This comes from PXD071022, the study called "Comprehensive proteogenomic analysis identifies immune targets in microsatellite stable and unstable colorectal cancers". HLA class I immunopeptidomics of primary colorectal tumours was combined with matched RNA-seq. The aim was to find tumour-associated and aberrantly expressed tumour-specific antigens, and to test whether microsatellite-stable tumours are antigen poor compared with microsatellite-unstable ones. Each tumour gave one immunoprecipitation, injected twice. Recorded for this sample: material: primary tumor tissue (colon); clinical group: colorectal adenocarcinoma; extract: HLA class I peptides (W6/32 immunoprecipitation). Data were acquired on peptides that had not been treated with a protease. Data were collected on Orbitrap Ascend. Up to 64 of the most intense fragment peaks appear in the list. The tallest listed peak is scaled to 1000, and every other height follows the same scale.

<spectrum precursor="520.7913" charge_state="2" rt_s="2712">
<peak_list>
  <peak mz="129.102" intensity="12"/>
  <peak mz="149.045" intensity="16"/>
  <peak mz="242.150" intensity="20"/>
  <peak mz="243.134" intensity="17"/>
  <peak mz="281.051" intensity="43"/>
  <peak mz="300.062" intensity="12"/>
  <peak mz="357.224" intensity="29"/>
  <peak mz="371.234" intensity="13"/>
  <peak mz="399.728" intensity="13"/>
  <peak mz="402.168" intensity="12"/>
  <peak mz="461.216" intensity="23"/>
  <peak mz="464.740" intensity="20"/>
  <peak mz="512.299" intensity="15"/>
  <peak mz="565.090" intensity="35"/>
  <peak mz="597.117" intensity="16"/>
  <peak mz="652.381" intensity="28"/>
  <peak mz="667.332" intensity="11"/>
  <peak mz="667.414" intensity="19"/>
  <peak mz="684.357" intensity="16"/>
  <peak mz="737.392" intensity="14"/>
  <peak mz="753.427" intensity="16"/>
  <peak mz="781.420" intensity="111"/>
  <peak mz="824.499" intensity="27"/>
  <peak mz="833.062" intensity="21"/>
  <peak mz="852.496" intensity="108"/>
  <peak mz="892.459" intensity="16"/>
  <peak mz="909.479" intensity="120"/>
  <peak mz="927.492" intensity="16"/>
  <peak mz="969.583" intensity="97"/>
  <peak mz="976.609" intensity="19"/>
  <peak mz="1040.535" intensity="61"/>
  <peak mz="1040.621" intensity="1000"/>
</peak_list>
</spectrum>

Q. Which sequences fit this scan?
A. LSRPPTEQL (confidence 0.99)

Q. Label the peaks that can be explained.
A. 684.357 y6, 927.492 y8, 357.224 b3, 652.381 b6, 781.420 b7, 909.479 b8, 242.150 y2-H2O, 243.134 y2-NH3, 667.332 y6-NH3, 892.459 b8-NH3, 753.427 a7

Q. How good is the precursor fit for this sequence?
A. A theoretical m/z of 520.7904 puts the error at +1.8 ppm.

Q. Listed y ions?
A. y6 and y8.

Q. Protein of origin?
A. Misshapen-like kinase 1 (MINK1, Q8N4C8), residues 275 to 283.

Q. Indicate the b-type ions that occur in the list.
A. b3, b6, b7 and b8.